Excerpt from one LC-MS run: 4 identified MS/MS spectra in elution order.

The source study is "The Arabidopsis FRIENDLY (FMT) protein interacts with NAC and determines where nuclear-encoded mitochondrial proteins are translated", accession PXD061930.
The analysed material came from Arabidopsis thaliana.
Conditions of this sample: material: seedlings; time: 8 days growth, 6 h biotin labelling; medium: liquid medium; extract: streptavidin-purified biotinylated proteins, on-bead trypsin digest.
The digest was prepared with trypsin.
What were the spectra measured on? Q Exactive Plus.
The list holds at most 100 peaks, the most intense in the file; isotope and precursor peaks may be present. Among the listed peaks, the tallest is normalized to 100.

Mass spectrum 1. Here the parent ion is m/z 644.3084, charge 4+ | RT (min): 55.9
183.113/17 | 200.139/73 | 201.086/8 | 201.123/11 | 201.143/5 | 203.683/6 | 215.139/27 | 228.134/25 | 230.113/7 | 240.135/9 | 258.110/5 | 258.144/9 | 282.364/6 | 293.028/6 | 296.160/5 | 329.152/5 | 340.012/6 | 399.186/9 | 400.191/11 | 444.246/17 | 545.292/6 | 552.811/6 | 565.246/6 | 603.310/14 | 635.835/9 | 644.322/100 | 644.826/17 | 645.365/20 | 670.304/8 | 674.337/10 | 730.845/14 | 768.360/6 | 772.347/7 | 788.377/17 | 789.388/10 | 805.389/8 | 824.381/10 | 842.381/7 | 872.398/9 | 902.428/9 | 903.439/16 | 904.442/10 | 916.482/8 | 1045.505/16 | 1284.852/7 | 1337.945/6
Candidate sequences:
- NLTVEKQDGEGEATDAKNETPAEK (prob. 90%)
Fragment annotation: int TV-H2O = 183.113 | a2 = 200.139 | int EA = 201.086 | int TV = 201.123 | a2 13C = 201.143 | int LT = 215.139 | b2 = 228.134 | int GEA = 258.110 | y2-H2O = 258.144 | int ETPA = 399.186 | y4 = 444.246 | y5 = 545.292 | y6 = 674.337 | y14^2+ = 730.845 | y7 = 788.377 | y17-H2O^2+ = 872.398 | y8 = 916.482

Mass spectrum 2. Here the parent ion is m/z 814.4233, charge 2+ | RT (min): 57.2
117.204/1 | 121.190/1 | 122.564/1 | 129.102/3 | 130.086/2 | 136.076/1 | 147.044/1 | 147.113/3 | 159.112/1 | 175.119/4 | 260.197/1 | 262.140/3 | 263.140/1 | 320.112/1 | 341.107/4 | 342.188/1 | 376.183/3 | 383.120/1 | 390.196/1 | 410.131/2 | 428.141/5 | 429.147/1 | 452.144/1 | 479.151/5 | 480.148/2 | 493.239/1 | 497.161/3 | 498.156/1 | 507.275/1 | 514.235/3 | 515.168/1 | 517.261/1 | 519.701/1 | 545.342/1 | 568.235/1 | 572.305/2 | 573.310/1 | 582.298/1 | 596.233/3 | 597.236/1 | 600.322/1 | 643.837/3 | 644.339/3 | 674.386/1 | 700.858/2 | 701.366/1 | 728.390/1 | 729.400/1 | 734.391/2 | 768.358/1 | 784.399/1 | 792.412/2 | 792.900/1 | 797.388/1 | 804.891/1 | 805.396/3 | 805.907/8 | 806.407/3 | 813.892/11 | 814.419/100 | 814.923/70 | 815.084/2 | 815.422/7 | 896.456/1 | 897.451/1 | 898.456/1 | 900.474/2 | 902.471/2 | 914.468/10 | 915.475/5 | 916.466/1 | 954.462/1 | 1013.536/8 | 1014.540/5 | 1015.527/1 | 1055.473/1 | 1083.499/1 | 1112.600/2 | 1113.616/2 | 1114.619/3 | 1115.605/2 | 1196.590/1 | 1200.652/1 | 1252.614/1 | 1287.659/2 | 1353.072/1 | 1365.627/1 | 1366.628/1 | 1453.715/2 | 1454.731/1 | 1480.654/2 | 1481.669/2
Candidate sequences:
- ANRGDLTPEELKER (prob. 99%)
Fragment annotation: y1 = 175.119 | b3 = 342.188 | b5 = 514.235 | y4 = 545.342 | y11^2+ = 643.837 | y11^2+ 13C = 644.339 | y5 = 674.386 | p-NH3^2+ = 805.907 | p-NH3^2+ 13C = 806.407 | p^2+ = 814.419 | p^2+ 13C = 814.923 | p^2+ 13C2 = 815.422 | y7 = 900.474 | b9 = 954.462 | b10 = 1083.499 | y9 = 1114.619 | b11 = 1196.590 | b13 = 1453.715

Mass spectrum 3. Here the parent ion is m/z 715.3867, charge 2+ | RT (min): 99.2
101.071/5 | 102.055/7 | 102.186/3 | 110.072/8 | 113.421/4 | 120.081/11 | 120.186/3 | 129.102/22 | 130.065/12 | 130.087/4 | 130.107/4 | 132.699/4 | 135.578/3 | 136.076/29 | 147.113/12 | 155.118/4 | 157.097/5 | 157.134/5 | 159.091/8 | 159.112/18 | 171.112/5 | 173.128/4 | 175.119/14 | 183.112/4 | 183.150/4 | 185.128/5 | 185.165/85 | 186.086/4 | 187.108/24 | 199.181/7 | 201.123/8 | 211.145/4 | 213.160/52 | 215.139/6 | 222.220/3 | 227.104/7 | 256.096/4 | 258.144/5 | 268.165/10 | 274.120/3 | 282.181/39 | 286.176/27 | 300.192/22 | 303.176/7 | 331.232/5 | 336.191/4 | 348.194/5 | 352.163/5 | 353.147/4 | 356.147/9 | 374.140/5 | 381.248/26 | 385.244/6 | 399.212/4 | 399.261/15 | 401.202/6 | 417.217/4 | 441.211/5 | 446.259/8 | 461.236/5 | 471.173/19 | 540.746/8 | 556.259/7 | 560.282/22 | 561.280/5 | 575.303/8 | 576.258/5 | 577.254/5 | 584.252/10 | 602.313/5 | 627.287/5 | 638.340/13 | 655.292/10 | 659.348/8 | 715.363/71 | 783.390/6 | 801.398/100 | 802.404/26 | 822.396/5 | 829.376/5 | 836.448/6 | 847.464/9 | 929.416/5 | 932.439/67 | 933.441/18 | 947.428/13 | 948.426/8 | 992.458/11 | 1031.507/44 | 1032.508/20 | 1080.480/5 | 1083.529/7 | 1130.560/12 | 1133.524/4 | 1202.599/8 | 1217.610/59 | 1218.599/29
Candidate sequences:
- IVSVVMPEEDLAK (prob. 99%)
Fragment annotation: imm(E) = 102.055 | y1-H2O = 129.102 | y1-NH3 = 130.087 | y1-H2O 13C = 130.107 | y1 = 147.113 | int LA-CO = 157.134 | int VS-CO = 159.112 | int LA = 185.128 | a2 = 185.165 | int VS = 187.108 | y2-NH3 = 201.123 | b2 = 213.160 | int PE = 227.104 | int VSV-H2O = 268.165 | b3-H2O = 282.181 | int VSV = 286.176 | b3 = 300.192 | y3 = 331.232 | int PEE = 356.147 | b4-H2O = 381.248 | int VSVV = 385.244 | b4 = 399.261 | y7^2+ = 401.202 | int SVVM = 417.217 | y4 = 446.259 | int PEED = 471.173 | y5 = 575.303 | int PEEDL = 584.252 | int PEEDLA = 655.292 | y7-H2O = 783.390 | y7 = 801.398 | y7 13C = 802.404 | y8 = 932.439 | y8 13C = 933.441 | y9 = 1031.507 | y9 13C = 1032.508 | y11 = 1217.610
Another precursor seems to contribute: RPPWTPEM(ox)SVEELDANEK (3+), giving y4 = 461.236 | y5 = 576.258 | b5 = 638.340 | y8 = 947.428 | y10 = 1133.524

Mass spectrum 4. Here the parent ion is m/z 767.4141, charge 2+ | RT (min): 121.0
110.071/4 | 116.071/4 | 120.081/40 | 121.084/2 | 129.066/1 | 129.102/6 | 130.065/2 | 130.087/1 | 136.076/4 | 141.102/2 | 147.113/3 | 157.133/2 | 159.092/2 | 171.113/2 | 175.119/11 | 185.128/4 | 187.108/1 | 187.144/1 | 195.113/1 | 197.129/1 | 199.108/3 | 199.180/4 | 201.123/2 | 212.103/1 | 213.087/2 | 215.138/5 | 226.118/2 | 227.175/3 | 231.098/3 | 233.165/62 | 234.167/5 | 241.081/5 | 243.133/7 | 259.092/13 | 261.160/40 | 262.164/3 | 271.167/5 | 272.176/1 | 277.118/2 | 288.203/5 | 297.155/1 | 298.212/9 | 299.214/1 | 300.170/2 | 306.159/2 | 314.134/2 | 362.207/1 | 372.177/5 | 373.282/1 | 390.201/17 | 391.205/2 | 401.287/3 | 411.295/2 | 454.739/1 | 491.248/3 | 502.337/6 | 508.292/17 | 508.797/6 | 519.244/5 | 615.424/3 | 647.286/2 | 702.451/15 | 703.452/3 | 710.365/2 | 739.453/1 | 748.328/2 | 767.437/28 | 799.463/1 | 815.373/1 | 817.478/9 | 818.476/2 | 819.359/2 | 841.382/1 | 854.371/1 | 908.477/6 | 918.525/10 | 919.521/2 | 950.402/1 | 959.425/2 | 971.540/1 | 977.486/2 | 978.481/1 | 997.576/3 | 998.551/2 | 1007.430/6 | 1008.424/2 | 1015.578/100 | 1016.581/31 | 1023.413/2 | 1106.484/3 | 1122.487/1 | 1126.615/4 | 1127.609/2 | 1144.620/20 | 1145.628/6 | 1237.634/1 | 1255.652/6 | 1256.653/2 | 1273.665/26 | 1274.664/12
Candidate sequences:
- FLEEPTDSLTLIR (prob. 99%)
Fragment annotation: imm(F) = 120.081 | imm(F) 13C = 121.084 | int PT-CO = 171.113 | y1 = 175.119 | int LT-CO = 187.144 | int LT-H2O = 197.129 | int PT = 199.108 | int LI-CO = 199.180 | int SL = 201.123 | int LT = 215.138 | int LI = 227.175 | int EE-CO = 231.098 | a2 = 233.165 | a2 13C = 234.167 | int EE-H2O = 241.081 | int LE = 243.133 | int EE = 259.092 | b2 = 261.160 | b2 13C = 262.164 | y2 = 288.203 | int PTD = 314.134 | a3 = 362.207 | int LEE = 372.177 | b3 = 390.201 | b3 13C = 391.205 | y3 = 401.287 | a4 = 491.248 | y4 = 502.337 | y9^2+ = 508.292 | y9^2+ 13C = 508.797 | b4 = 519.244 | y5 = 615.424 | y6 = 702.451 | y6 13C = 703.452 | y7-H2O = 799.463 | y7 = 817.478 | y7 13C = 818.476 | y8 = 918.525 | y8 13C = 919.521 | y9-H2O = 997.576 | y9-NH3 = 998.551 | y9 = 1015.578 | y9 13C = 1016.581 | y10-H2O = 1126.615 | y10-H2O 13C = 1127.609 | y10 = 1144.620 | y10 13C = 1145.628 | y11-H2O = 1255.652 | y11-H2O 13C = 1256.653 | y11 = 1273.665 | y11 13C = 1274.664